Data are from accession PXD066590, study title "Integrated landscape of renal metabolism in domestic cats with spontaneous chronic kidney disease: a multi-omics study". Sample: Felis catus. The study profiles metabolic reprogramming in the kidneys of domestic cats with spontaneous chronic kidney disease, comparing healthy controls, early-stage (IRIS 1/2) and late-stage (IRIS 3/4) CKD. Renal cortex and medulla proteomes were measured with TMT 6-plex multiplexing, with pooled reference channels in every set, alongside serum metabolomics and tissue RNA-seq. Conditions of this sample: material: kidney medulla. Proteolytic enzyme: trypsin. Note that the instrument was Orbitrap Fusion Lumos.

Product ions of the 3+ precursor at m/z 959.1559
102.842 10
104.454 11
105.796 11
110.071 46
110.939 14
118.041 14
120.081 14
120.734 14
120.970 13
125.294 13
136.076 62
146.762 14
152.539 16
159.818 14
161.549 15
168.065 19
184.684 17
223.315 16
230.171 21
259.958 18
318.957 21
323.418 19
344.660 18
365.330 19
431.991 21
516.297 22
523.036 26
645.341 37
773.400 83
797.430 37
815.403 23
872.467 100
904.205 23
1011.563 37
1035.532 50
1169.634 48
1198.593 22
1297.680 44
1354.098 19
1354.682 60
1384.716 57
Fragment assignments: 797.430 = y7; 1011.563 = y9 +TI; 1169.634 = y11 +GT; 1384.716 = y13 +SQ; 516.297 = b3 +[TMT6plex]-TGQ; 645.341 = b4 +E; 773.400 = b5 +Q; 872.467 = b6 +V; 1035.532 = b7 +Y; 1198.593 = b8 +Y; 1354.682 = b10 +VG; 110.071 = H immonium; 120.081 = F immonium; 136.076 = Y immonium; 230.171 = tag ion
Possible peptides: {"[TMT6plex]-TGQEQVYYVGHSQGTTIGFIAFSR": "99%"}
Mods: a TMT 6/10/11-plex tag on the N-terminus | Chemical formula: C127[13C]4H196N33[15N]O39 | Calculated monoisotopic mass: 2874.4503 Da | Precursor mass error: -1.6 ppm | Matched intensity: 60% | Source protein: Lipase A, lysosomal acid type (LIPA, A0ABI7WC50) | Protein's organism: Felis catus | Order not shown by the fragments: T1-Q3, V9-G10, S12-Q13, G14-T15, T16-I17, G18-R24